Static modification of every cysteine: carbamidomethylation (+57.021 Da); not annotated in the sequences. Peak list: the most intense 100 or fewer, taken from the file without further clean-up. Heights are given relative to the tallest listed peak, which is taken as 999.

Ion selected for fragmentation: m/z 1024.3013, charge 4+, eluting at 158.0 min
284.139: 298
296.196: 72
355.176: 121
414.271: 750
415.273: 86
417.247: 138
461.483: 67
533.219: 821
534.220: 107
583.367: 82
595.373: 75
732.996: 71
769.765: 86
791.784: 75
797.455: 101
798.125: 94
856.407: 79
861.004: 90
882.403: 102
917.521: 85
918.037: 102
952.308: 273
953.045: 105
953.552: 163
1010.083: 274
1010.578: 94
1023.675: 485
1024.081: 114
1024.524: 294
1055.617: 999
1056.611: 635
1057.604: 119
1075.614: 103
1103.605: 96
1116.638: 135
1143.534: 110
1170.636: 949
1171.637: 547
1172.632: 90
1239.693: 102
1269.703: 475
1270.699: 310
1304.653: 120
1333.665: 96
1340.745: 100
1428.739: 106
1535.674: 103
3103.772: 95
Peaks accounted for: -
Proposed peptides: unassigned

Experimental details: Species sampled: Nematostella vectensis. Digestion enzyme: trypsin. MS/MS on Q Exactive, fragmentation by HCD.